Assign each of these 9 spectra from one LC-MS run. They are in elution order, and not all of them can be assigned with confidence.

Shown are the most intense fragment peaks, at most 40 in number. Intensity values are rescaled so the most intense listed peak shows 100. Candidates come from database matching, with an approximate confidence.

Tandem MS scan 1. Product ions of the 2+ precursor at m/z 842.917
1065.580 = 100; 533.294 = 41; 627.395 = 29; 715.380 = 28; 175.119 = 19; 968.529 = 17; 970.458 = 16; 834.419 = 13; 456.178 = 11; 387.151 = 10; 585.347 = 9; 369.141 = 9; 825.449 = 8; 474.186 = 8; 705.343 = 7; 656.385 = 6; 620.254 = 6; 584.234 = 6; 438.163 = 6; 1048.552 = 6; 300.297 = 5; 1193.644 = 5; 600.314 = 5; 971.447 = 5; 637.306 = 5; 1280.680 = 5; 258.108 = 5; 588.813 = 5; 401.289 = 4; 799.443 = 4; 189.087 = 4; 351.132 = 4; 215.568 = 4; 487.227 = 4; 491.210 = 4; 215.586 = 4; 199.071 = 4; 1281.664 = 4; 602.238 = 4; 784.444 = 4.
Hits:
#1 ESSTSQPPSQAGPQKR (99%)
Elemental formula: C68H113N23O27
Taxon: Mus musculus
Fragment assignments: {"175.119": "y1+ +R", "585.347": "y5+", "656.385": "y6+ +A", "784.444": "y7+ +Q", "968.529": "y9+ +PS", "1065.580": "y10+ +P", "533.294": "y10++", "1193.644": "y11+ +Q", "1280.680": "y12+ +S", "620.254": "b6+", "1048.552": "y10-NH3+", "588.813": "y11-NH3++", "199.071": "b2-H2O+", "387.151": "b4-H2O+", "474.186": "b5-H2O+", "602.238": "b6-H2O+", "189.087": "a2+"}

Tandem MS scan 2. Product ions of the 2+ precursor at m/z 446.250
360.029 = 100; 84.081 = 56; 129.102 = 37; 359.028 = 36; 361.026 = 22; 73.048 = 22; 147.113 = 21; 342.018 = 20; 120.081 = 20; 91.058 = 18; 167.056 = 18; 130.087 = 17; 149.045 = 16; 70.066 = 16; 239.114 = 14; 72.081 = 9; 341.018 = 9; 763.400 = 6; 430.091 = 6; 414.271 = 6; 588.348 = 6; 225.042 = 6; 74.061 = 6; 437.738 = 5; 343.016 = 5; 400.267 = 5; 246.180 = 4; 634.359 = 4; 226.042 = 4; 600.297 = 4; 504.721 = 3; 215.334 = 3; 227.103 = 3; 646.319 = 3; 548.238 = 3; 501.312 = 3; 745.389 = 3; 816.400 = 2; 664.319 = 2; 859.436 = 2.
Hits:
#1 KEGYPAVK (99%)
Elemental formula: C41H66N10O12
Taxon: Mus musculus
Fragment assignments: {"147.113": "y1+ +K", "246.180": "y2+ +V", "414.271": "y4+ +PA", "634.359": "y6+ +GY", "763.400": "y7+ +E", "646.319": "b6+", "745.389": "b7+ +V", "129.102": "y1-H2O+", "130.087": "y1-NH3+", "437.738": "precursor-NH3++", "70.066": "immonium P", "72.081": "immonium V", "84.081": "immonium K-NH3"}
Probable second peptide in the scan: KPEASSFSTPRK, charge 3, m/z 445.57; its peaks: y3+ 400.267, y4+ 501.312, y5+ 588.348, b6+ 600.297

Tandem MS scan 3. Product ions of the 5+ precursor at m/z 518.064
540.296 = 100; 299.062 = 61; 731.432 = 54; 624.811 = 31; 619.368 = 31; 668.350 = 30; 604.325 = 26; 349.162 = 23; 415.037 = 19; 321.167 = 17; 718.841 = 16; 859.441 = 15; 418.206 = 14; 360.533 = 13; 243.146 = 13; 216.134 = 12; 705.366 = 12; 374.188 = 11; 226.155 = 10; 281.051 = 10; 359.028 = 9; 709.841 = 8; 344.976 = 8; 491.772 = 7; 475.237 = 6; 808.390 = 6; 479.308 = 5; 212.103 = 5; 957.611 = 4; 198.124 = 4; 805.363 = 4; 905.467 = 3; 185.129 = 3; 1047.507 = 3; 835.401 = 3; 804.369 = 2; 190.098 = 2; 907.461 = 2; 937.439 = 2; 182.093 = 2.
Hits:
#1 GGKMPGGPKPGGGPGM(ox)GAPGGHPKPPHR (45%)
#2 GGKM(ox)PGGPKPGGGPGMGAPGGHPKPPHR (30%)
Fragment assignments for the leading candidate: {"731.432": "y6+", "491.772": "y9++ +GGH", "540.296": "y10++ +P", "360.533": "y10+++", "604.325": "y12++ +GA", "243.146": "b3+ +GGK", "374.188": "b4+ +M", "718.841": "b17++", "709.841": "b17-H2O++", "212.103": "internal PGG", "226.155": "internal PK", "349.162": "internal PGGH"}

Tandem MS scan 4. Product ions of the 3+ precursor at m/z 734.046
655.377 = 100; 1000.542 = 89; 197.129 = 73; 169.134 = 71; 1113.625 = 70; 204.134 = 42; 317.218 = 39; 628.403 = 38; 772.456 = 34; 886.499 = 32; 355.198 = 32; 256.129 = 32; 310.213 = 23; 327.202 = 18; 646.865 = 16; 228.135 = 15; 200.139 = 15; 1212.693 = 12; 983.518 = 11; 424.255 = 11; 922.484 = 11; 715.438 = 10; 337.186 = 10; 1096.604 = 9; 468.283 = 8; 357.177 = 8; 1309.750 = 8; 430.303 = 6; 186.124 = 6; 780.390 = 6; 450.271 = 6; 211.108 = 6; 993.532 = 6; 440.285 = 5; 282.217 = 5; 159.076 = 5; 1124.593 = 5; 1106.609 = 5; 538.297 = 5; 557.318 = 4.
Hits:
#1 NLEPEWAAAATEVKEQTKGK (60%)
Fragment assignments: {"204.134": "y2+ +GK", "922.484": "y17++", "228.135": "b2+ +NL", "357.177": "b3+ +E", "186.124": "y2-H2O+", "450.271": "y8-H2O++", "211.108": "b2-NH3+", "200.139": "a2+"}
Probable second peptide in the scan: SAPVINNGSPTILGK, charge 2, m/z 734.41; its peaks: b2+ 159.076, b3+ 256.129, y3+ 317.218, b4+ 355.198, y4+ 430.303, b5+ 468.283, y6+ 628.403, y7+ 715.438, y8+ 772.456, y9+ 886.499, y10+ 1000.542, y11+ 1113.625, y12+ 1212.693, y13+ 1309.750

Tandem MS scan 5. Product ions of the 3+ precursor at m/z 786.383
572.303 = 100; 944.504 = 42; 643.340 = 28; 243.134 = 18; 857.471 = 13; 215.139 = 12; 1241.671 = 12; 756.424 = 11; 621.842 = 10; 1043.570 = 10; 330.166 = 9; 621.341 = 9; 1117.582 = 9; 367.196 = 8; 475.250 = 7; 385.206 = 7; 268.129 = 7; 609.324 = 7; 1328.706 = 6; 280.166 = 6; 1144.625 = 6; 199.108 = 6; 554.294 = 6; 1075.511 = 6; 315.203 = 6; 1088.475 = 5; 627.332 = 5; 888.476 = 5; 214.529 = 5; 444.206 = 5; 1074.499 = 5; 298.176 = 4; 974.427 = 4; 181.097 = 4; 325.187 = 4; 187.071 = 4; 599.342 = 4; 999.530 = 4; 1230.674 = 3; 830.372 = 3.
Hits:
#1 DAAGDGIKVESLLNGSSESHQSR (60%)
Fragment assignments: {"830.372": "y7+", "974.427": "y9+ +GS", "1088.475": "y10+ +N", "187.071": "b2+ +DA"}

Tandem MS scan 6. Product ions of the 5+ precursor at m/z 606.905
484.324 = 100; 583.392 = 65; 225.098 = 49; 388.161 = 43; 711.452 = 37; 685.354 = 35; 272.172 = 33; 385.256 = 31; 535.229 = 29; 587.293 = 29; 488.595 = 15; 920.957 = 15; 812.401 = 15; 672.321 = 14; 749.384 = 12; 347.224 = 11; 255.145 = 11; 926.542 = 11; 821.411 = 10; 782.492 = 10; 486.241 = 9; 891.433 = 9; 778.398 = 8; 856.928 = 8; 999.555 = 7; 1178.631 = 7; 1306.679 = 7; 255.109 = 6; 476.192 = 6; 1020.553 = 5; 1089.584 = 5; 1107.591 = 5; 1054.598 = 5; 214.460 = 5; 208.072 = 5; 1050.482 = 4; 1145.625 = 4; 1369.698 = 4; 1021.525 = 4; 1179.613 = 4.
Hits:
#1 RNSQWVPTLPNSSHHLDAVPCSTTINR (60%)
Fragment assignments: {"891.433": "y8+", "486.241": "b4+", "672.321": "b5+ +W", "1179.613": "b10+"}
Probable second peptide in the scan: SHYFPGSLRQPVQGSAQVVIPR, charge 4, m/z 606.58; its peaks: b2+ 225.098, y2+ 272.172, y3+ 385.256, b3+ 388.161, y4+ 484.324, b4+ 535.229, y5+ 583.392, y6+ 711.452, y7+ 782.492, y9+ 926.542, y10+ 1054.598, b12+ 1369.698

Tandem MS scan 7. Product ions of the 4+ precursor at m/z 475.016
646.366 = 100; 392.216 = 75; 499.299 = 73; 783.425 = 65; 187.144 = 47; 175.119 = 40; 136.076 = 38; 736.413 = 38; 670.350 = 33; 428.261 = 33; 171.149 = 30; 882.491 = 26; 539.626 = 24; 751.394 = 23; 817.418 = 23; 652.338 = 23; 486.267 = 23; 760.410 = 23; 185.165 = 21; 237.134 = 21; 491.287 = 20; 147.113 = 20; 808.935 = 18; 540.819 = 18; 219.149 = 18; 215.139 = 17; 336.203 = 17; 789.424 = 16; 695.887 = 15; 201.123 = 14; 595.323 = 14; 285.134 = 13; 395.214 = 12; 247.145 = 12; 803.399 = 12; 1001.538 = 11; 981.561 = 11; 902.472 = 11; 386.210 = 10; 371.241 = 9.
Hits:
#1 LSREPSFVVVHFAGPVR (99%)
Elemental formula: C88H137N25O22
Taxon: Mus musculus
Fragment assignments: {"175.119": "y1+ +R", "371.241": "y3+ +PV", "428.261": "y4+ +G", "499.299": "y5+ +A", "646.366": "y6+ +F", "783.425": "y7+ +H", "392.216": "y7++", "882.491": "y8+ +V", "981.561": "y9+ +V", "491.287": "y9++", "540.819": "y10++ +V", "595.323": "y16+++", "201.123": "b2+ +LS", "486.267": "b4+ +RE", "670.350": "b6+ +PS", "817.418": "b7+ +F", "652.338": "b6-H2O+", "789.424": "a7+", "219.149": "internal FV-CO", "237.134": "internal VH", "247.145": "internal FV", "285.134": "internal HF", "336.203": "internal VVH"}

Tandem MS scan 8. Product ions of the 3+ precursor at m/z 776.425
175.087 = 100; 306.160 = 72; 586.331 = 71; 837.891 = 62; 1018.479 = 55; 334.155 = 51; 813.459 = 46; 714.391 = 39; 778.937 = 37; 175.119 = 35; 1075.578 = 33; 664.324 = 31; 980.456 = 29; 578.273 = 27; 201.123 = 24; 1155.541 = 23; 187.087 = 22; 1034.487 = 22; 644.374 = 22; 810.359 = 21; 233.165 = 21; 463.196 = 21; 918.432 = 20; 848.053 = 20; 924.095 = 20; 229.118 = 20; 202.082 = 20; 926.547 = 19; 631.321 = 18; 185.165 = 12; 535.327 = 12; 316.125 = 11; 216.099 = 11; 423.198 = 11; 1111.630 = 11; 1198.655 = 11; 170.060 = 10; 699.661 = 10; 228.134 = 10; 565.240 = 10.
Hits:
#1 SNSQQLLPLASLPSKVPFSGEK (60%)
Fragment assignments: {"664.324": "y6+", "1075.578": "y10+", "778.937": "y15++", "202.082": "b2+ +SN", "586.331": "y11-NH3++", "1111.630": "y21-H2O++"}
Probable second peptide in the scan: FWEVISDEHGIDPTGTYHGDSDLQLDR, charge 4, m/z 776.36; its peaks: y1+ 175.119, b2+ 334.155, b3+ 463.196, y5+ 644.374, y9+ 1018.479, y10+ 1155.541

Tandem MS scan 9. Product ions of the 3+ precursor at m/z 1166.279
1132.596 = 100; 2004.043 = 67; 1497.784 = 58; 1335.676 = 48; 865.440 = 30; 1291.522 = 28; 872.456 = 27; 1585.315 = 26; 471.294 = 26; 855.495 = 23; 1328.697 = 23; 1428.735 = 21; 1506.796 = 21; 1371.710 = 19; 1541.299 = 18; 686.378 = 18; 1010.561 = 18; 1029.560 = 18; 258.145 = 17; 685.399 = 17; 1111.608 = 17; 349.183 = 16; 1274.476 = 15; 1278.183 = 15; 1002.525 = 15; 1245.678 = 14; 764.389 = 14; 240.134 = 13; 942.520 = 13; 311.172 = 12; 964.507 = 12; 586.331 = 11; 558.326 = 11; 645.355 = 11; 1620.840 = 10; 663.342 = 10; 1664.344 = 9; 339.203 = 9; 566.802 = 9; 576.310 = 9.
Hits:
#1 GISASSPLQTSIVRPAGLADFGPSSASSPLSSPLNK (90%)
Elemental formula: C152H250N42O52
Taxon: Mus musculus
Fragment assignments: {"471.294": "y4+", "558.326": "y5+ +S", "645.355": "y6+ +S", "855.495": "y8+ +PL", "942.520": "y9+ +S", "1029.560": "y10+ +S", "1371.710": "y14+", "1428.735": "y15+ +G", "1328.697": "y27++", "1497.784": "y30++ +PLQ", "1541.299": "y31++ +S", "258.145": "b3+ +GIS", "240.134": "b3-H2O+", "311.172": "b4-H2O+", "339.203": "internal PLQ"}

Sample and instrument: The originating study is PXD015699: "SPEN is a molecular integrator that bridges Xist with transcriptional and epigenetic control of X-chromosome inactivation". The sample comes from Mus musculus. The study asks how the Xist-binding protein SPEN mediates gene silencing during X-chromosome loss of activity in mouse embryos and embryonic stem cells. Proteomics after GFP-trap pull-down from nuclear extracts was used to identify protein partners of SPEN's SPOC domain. Nuclear extracts from 50 million cells, sonication and Benzonase digestion, overnight GFP-trap magnetic agarose immunoprecipitation, five washes. Sample conditions: material: nuclear extract; extract: GFP-trap immunoprecipitate. The peptides come from proteins digested with trypsin. Note that the data were acquired on Q Exactive HF-X with HCD fragmentation.